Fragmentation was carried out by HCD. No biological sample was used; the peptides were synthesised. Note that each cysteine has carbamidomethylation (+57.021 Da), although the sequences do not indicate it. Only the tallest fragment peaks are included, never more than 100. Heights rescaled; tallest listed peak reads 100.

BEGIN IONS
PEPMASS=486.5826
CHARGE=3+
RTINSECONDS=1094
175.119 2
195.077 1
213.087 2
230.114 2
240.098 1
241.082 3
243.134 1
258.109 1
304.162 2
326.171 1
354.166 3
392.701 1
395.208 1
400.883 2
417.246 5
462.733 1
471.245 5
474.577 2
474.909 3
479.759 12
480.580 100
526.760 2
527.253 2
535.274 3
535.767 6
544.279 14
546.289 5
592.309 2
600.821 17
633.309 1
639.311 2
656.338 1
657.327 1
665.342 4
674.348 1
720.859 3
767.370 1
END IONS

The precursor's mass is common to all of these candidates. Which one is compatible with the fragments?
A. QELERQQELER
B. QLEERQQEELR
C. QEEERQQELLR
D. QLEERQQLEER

Select A (QELERQQELER). Counting the matched b and y ions gives 12 for A, 9 for B, 4 for C and 9 for D.

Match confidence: very strong
Peak identities:
175.119 y1
230.114 a2
240.098 b2-H2O
241.082 b2-NH3
243.134 internal EL
258.109 b2
304.162 y2
354.166 b3-NH3
392.701 b6++
400.883 y9+++
417.246 y3
471.245 y7-NH3++
479.759 y7++
480.580 parent-H2O+++
535.274 y8-H2O++
535.767 y8-NH3++
544.279 y8++
546.289 y4
592.309 y9-NH3++
600.821 y9++
633.309 b10-H2O++
639.311 b5-NH3
656.338 b5
657.327 y5-NH3
665.342 y10++
674.348 y5
767.370 b6-NH3